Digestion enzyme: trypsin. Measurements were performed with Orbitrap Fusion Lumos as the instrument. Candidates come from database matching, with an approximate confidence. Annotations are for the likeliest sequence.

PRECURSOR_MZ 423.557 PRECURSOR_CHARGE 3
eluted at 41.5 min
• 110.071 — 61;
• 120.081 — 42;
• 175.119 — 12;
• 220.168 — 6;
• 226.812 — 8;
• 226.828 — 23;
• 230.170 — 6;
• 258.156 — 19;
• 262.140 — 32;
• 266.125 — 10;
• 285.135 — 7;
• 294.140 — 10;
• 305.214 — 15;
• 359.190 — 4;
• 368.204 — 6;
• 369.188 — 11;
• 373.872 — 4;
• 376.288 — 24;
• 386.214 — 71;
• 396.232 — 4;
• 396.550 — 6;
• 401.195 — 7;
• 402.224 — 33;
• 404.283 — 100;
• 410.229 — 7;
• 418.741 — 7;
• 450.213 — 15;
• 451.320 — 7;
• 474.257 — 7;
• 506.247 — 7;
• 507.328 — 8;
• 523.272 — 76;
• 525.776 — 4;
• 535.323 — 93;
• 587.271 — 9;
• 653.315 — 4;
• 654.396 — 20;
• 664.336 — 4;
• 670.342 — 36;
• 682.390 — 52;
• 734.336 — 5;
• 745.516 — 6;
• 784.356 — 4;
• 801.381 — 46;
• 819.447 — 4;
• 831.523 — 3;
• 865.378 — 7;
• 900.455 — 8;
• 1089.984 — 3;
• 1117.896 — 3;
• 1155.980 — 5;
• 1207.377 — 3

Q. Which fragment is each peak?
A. 175.119 y(1) | 450.213 y(3) | 587.271 y(4) | 294.140 y(4)(2+) | 734.336 y(5) | 865.378 y(6) | 404.283 b(1) | 535.323 b(2) | 682.390 b(3) | 819.447 b(4) | 410.229 b(4)(2+) | 474.257 b(5)(2+) | 258.156 y(2)-64 | 386.214 y(3)-64 | 523.272 y(4)-64 | 262.140 y(4)-64(2+) | 670.342 y(5)-64 | 801.381 y(6)-64 | 376.288 a(1) | 507.328 a(2) | 654.396 a(3) | 402.224 p-64(3+) | 266.125 internal HQ | 285.135 internal FH | 110.071 imm(H) | 120.081 imm(F) | 305.214 cleaved tag

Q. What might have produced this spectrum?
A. (+304.21)-VMFHQM(+15.99)R (prob. 0.99)

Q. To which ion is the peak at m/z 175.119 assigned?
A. What appears at m/z 175.119 is y(1), namely the last residue (R), charge 1+.

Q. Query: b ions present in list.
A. b1, b2, b3, b4 and b5.

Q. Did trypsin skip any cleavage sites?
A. Missed cleavages: none.

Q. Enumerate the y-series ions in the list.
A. y1, y3, y4, y5 and y6.